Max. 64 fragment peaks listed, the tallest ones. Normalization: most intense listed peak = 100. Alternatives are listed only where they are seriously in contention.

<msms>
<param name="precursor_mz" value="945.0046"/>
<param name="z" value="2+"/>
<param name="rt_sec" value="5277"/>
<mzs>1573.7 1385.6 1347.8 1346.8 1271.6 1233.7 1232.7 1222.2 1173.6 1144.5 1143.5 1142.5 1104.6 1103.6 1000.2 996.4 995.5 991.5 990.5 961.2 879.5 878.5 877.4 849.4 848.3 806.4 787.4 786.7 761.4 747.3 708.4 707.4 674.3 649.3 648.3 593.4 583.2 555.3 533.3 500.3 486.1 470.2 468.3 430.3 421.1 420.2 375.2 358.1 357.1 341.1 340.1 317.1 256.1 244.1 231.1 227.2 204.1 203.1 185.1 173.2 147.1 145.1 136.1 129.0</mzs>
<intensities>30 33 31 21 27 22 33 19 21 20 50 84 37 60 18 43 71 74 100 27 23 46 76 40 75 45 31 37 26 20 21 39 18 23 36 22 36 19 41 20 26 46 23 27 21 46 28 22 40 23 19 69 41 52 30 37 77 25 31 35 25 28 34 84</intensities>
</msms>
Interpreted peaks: 147.1 = y1 +K; 204.1 = y2 +G; 430.3 = y4 +LL; 593.4 = y5 +Y; 707.4 = y6 +N; 806.4 = y7 +V; 877.4 = y8 +A; 990.5 = y9 +I; 1103.6 = y10 +I; 1232.7 = y11 +E; 1346.8 = y12 +N; 787.4 = y14^2 +PE; 173.2 = b2 +TA; 129.0 = y1-18; 145.1 = a2; 317.1 = b4 or y3; 136.1 = immonium Y; 708.4 = y6+i; 878.5 = y8+i; 991.5 = y9+i; 1104.6 = y10+i; 1233.7 = y11+i
Call: TAGSPENEIIAVNYLLGK, 0.99
Modified residues: none; Calculated mass: 1887.9942 Da; Backbone bonds with an ion: 13 of 17; Observed mass: 1887.995 Da

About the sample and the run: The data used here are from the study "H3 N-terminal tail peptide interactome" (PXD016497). Species sampled: Xenopus laevis. Cleavage enzyme: trypsin. The instrument was Orbitrap Fusion, and the fragmentation method was HCD. The fragment scans are low resolution (about ±0.5 m/z).